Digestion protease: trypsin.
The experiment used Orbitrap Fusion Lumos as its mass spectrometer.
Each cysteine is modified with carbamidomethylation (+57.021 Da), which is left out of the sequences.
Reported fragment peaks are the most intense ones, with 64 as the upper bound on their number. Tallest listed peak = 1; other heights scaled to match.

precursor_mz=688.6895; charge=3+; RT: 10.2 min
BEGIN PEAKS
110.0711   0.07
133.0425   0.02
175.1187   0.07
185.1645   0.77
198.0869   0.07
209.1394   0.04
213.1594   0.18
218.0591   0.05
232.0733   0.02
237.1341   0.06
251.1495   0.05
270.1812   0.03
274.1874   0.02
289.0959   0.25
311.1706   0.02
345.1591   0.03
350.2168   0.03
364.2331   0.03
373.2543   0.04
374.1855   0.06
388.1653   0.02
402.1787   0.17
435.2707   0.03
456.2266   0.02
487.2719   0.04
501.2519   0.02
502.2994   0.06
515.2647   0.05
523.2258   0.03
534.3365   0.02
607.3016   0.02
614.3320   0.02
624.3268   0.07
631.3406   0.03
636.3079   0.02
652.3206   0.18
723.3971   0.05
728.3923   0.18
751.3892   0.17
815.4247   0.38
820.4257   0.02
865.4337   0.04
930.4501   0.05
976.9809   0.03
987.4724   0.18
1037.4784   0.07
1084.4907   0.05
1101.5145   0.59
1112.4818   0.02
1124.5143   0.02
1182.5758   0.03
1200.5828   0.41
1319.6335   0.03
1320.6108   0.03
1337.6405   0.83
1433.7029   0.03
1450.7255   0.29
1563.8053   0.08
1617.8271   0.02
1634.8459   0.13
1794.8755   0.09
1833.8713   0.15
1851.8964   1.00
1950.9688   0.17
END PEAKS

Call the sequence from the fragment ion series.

The uncharged mass of the precursor at m/z 688.6895 (3+) is 2063.047 Da.

The y ladder begins at 19.018 (water plus a proton) and is read from the C-terminus:
y1 175.1187: +156.1009 = R
y2 274.1874: +99.0687 = V
y3 373.2543: +99.0669 = V
y4 502.2994: +129.0451 = E
y5 631.3406: +129.0412 = E
y6 728.3923: +97.0517 = P
y7 815.4247: +87.0324 = S
y8 930.4501: +115.0254 = D
y9 987.4724: +57.0223 = G
y10 1101.5145: +114.0421 = N
y11 1200.5828: +99.0683 = V
y12 1337.6405: +137.0577 = H
y13 1450.7255: +113.0850 = L/I
y14 1563.8053: +113.0798 = L/I
y15 1634.8459: +71.0406 = A
y16 1794.8755: +160.0296 = C(+57.02)
y17 1851.8964: +57.0209 = G
y18 1950.9688: +99.0724 = V
Last y -> MH+ (whole peptide): 113.09 = L/I

b ions, from the N-terminus, starting at a proton (1.007):
b2 213.1594: +212.1521 = a mass that would fit L/I + V
b3 270.1812: +57.0218 = G
b5 501.2519: +231.0707 = a mass that would fit A + C(+57.02)
b6 614.3320: +113.0801 = L/I

The peptide in the match is LVGCAIIHVNGDSPEEVVR, at 2063.047 Da by calculation. Note that the steps do not separate L from I.

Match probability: 0.99
Matched peaks:
  110.0711 H immonium
  133.0425 C(cam) immonium
  175.1187 y1
  185.1645 a2
  209.1394 internal-HV-CO
  213.1594 b2
  218.0591 internal-GC
  232.0733 internal-CA
  237.1341 internal-HV
  251.1495 internal-IH
  270.1812 b3
  274.1874 y2
  289.0959 internal-GCA
  345.1591 internal-CAI
  350.2168 internal-IHV
  364.2331 internal-IIH
  373.2543 y3
  388.1653 internal-VGCA
  402.1787 internal-GCAI
  435.2707 internal-AIIH
  501.2519 b5
  502.2994 y4
  614.3320 b6
  631.3406 y5
  728.3923 y6
  815.4247 y7
  930.4501 y8
  987.4724 y9
  1084.4907 y10-NH3
  1101.5145 y10
  1182.5758 y11-H2O
  1200.5828 y11
  1319.6335 b13-NH3
  1320.6108 y12-NH3
  1337.6405 y12
  1450.7255 y13
  1563.8053 y14
  1617.8271 y15-NH3
  1634.8459 y15
  1794.8755 y16
  1851.8964 y17
  1950.9688 y18